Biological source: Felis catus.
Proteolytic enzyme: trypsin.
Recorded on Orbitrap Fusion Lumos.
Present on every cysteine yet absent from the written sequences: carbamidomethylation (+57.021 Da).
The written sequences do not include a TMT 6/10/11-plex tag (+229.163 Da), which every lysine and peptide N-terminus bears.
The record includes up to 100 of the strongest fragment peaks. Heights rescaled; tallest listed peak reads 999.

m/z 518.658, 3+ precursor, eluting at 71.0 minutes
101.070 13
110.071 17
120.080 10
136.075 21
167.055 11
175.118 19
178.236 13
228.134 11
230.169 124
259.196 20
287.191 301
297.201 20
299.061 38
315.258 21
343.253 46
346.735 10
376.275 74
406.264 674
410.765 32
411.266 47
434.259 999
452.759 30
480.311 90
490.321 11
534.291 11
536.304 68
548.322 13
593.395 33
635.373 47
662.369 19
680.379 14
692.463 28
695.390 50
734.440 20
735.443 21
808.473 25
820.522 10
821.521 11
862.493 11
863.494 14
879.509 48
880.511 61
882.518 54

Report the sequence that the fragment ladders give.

The precursor at m/z 518.658, charge 3+, has a neutral mass of 1552.952 Da.

y-ion series, C-terminus onward, starting at 19.018 (water plus a proton):
y1 376.275: +357.257 = K(+229.16)
y2 536.304: +160.029 = C(+57.02)
y3 635.373: +99.069 = V
y4 734.440: +99.067 = V
y5 862.493: +128.053 = Q
Whole peptide (MH+) minus the last y ion: 691.47 = a gap of unknown composition

We read the b series from the N-terminus, starting from a proton (1.007):
b1 343.253: +342.246 = L/I with the terminal +229.16
b2 480.311: +137.058 = H
b3 593.395: +113.084 = L/I
b4 692.463: +99.068 = V
b5 820.522: +128.059 = Q

Sequence matched: LHIVQVVCK (theoretical mass 1552.953 Da). These steps cannot tell L from I.

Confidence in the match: 99%
Peak annotations:
101.070	imm. Q
110.071	imm. H
230.169	cleaved tag
297.201	b3^2+
315.258	a1
343.253	b1
346.735	b4^2+
376.275	y1
410.765	b5^2+
480.311	b2
536.304	y2
593.395	b3
635.373	y3
692.463	b4
734.440	y4
820.522	b5
862.493	y5